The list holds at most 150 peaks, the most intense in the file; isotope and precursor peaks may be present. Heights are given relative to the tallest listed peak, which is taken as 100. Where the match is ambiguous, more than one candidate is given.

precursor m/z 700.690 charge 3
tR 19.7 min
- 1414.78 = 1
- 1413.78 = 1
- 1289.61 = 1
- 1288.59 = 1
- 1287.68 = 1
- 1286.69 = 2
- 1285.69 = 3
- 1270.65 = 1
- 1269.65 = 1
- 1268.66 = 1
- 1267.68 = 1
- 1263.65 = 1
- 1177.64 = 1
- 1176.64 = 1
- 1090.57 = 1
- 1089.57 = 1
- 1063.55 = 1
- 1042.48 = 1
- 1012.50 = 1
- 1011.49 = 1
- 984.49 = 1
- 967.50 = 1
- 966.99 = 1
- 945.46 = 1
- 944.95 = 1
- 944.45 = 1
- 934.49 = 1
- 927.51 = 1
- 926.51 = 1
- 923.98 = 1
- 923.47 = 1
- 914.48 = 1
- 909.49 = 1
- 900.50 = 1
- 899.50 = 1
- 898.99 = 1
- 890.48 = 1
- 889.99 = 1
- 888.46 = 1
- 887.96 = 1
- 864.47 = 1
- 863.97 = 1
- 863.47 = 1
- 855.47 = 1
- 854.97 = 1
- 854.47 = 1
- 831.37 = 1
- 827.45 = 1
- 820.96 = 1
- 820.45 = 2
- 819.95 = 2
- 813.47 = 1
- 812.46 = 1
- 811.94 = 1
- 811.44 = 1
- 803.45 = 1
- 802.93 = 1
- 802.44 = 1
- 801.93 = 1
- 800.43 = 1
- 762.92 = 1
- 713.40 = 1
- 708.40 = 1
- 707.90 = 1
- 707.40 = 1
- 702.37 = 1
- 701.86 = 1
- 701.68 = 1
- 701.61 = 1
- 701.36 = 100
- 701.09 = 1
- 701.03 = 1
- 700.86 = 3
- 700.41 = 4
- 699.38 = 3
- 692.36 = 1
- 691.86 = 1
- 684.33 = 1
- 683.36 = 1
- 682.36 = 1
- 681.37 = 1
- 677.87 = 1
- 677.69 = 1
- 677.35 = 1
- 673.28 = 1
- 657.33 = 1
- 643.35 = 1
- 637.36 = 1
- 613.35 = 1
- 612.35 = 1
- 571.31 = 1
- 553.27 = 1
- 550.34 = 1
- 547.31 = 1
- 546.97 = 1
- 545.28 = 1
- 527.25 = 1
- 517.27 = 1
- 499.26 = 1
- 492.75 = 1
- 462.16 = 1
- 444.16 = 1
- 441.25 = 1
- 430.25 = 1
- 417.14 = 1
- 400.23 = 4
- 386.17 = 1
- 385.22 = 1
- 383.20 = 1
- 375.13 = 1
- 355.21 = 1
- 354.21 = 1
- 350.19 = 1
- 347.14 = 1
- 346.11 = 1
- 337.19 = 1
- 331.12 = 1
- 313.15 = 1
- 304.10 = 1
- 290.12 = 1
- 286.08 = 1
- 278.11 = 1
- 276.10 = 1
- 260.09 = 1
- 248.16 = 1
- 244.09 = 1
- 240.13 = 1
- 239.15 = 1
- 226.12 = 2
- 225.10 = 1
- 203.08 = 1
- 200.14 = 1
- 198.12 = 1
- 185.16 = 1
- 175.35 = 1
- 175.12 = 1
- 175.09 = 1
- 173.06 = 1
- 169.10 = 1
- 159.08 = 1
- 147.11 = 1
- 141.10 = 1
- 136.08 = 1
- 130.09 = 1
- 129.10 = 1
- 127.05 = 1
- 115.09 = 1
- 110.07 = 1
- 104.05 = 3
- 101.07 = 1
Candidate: GDMASPQKPVYNISLNHTK [uncertain, 50%] or GDMASPQKPVYNLSLNHTK [uncertain, 50%]
What each peak is (best match): 101.07 is immonium Q, 104.05 is immonium M, 110.07 is immonium H, 129.10 is y1-H2O, 130.09 is y1-NH3, 136.08 is immonium Y, 147.11 is y1, 159.08 is int. AS, 173.06 is b2, 175.09 is int. MA-CO, 198.12 is int. PQ-CO, 203.08 is int. MA, 226.12 is int. PQ, 248.16 is y2, 276.10 is a3, 278.11 is int. YN, 286.08 is b3-H2O, 290.12 is int. MAS, 304.10 is b3, 313.15 is int. SPQ, 350.19 is y6^2, 354.21 is int. PQK, 355.21 is int. PQK+i, 375.13 is b4, 385.22 is y3, 441.25 is int. SPQK, 444.16 is b5-H2O, 462.16 is b5, 499.26 is y4, 545.28 is y9^2, 612.35 is y5, 613.35 is y5+i, 643.35 is y11^2, 681.37 is y6-H2O, 682.36 is y6-NH3, 707.40 is y12^2, 707.90 is y12^2+i, 708.40 is y12^2+2i, 713.40 is int. PQKPVY, 762.92 is y13-NH3^2, 811.44 is y14-NH3^2, 811.94 is y14-NH3^2+i, 812.46 is y7, 819.95 is y14^2, 820.45 is y14^2+i, 820.96 is y14^2+2i, 854.47 is y15-H2O^2, 854.97 is y15-H2O^2+i, 855.47 is y15-H2O^2+2i, 863.47 is y15^2, 863.97 is y15^2+i, 864.47 is y15^2+2i, 889.99 is y16-H2O^2, 890.48 is y16-NH3^2, 898.99 is y16^2, 899.50 is y16^2+i, 909.49 is y8-NH3, 926.51 is y8, 927.51 is y8+i, 1011.49 is b10, 1012.50 is b10+i, 1089.57 is y9, 1090.57 is y9+i, 1267.68 is y11-H2O, 1268.66 is y11-NH3, 1285.69 is y11, 1286.69 is y11+i, 1288.59 is b12, 1413.78 is y12, 1414.78 is y12+i

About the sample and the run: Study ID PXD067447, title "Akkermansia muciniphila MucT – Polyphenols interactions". The sample derives from Akkermansia muciniphila ATCC BAA-835. Recorded for this sample: strain: MucT (ATCC BAA-835); material: cells; medium: basal medium; treatment: vehicle control; time: 21 h. Digestion was done with trypsin. Instrument: Orbitrap Exploris 480 (fragmentation by HCD).